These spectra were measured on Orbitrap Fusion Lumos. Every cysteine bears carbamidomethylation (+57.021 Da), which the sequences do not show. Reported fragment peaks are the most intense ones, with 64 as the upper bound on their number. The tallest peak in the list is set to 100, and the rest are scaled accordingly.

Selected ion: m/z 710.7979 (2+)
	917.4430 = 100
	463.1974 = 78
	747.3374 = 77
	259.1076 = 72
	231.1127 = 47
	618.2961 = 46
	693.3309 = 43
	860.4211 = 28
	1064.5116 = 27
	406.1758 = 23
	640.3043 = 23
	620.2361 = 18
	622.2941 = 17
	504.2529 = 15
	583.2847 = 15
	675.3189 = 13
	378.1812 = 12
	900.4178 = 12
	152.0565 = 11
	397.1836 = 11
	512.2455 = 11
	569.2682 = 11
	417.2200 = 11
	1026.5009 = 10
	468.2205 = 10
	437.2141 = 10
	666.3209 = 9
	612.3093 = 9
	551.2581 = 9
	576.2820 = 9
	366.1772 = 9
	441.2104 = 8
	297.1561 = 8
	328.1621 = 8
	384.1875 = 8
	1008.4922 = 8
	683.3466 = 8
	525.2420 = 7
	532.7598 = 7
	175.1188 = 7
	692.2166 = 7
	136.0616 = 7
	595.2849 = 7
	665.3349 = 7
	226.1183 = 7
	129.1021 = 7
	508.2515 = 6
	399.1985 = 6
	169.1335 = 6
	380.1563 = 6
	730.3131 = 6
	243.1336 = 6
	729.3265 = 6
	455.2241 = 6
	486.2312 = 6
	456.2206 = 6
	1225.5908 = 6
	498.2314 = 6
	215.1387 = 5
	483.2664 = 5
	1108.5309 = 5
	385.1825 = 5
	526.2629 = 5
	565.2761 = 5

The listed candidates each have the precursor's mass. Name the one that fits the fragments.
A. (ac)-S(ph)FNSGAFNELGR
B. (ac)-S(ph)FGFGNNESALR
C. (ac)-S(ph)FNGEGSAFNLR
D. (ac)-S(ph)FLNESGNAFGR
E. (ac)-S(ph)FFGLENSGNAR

Which one? E, (ac)-S(ph)FFGLENSGNAR. b and y ions matched: 3 for A, 5 for B, 3 for C, 3 for D and 9 for E.

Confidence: 0.99
Fragment assignments:
175.12 y1
417.22 y4
504.25 y5
618.30 y6
747.34 y7
860.42 y8
917.44 y9
1064.51 y10
532.76 y10^2+
729.33 y7-18
730.31 y7-17
900.42 y9-17
259.11 b2-98
406.18 b3-98
463.20 b4-98
576.28 b5-98
215.14 internal-LE-28
243.13 internal-LE